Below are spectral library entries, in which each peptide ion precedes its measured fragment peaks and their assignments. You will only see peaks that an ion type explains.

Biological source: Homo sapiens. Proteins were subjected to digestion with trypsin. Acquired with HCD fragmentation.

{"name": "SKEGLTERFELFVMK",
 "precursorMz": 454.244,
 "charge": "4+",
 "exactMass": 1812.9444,
 "x": [650.342,645.837,636.832,599.818,590.809,589.295,580.290,524.774,524.290,515.283,402.198,387.196,377.221,345.176,278.153,262.648,260.142,247.144,219.149,216.134,147.113,130.086,129.102,120.081],
 "intensity": [54,22,15,26,9,48,18,8,48,12,16,9,51,10,78,8,11,12,11,21,52,24,70,100],
 "ann": ["y10 2+","b11 2+","b11-H2O 2+","y9 2+","y9-H2O 2+","b10 2+","b10-H2O 2+","b9 2+","y4","b5","b4","internal TER","y3","b3","y2","y4 2+","y2-H2O","internal FV","internal FV-CO","b2","y1","y1-NH3","y1-H2O","imm(F)"]}
Match probability: 0.99

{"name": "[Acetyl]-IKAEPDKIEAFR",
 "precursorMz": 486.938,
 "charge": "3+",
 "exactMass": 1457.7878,
 "x": [1104.575,975.526,878.475,763.445,696.358,635.352,588.307,543.783,522.268,484.274,479.262,454.266,393.224,382.226,355.235,341.183,322.188,305.161,284.197,244.130,213.087,201.087,175.119,173.092,120.081],
 "intensity": [8,83,20,35,7,72,40,34,100,18,9,7,36,20,17,29,8,9,48,9,16,16,20,21,20],
 "ann": ["y9","y8","y7","y6","b6","y5","y10 2+","y9-H2O 2+","y4","b4","y8-H2O 2+","internal PDKI","y3","y6 2+","b3","internal PDK","y2","y2-NH3","b2","internal DK","internal PD","internal AE","y1","internal AE-CO","imm(F)"]}
Match probability: 0.99